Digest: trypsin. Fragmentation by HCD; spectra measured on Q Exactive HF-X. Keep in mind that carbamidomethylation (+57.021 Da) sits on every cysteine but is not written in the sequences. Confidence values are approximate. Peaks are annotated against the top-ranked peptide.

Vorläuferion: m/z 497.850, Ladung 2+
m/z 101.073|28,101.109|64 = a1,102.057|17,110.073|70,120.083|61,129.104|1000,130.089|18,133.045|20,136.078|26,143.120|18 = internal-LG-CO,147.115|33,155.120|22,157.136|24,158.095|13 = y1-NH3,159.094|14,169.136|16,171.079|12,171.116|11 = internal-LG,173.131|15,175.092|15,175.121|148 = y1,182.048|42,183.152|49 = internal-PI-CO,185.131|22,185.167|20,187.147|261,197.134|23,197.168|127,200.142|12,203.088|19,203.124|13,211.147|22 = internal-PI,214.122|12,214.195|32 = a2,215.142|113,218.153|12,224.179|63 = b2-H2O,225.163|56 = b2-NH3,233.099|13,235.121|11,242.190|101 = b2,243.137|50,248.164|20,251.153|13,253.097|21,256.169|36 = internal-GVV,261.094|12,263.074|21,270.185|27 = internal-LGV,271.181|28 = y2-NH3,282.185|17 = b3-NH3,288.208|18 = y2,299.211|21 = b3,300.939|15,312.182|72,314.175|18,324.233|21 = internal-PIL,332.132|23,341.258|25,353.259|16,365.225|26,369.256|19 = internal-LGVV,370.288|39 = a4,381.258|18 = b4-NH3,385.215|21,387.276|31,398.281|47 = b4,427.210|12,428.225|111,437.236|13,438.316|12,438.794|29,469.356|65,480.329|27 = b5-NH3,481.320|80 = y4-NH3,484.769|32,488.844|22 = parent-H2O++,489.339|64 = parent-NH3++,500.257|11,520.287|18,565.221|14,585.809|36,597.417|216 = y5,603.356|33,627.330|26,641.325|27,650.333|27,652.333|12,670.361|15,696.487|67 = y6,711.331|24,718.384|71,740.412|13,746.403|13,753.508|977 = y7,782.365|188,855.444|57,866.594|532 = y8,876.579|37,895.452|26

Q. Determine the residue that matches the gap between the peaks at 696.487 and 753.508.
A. gap=57.021; residue=glycine (G); residue mass=57.021

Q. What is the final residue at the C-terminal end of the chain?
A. Residue: arginine (R).

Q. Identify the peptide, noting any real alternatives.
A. KLGVVPILR [99%]

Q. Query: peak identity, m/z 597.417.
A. The ion y5 accounts for m/z 597.417: the last 5 residues (VPILR), charge 1+.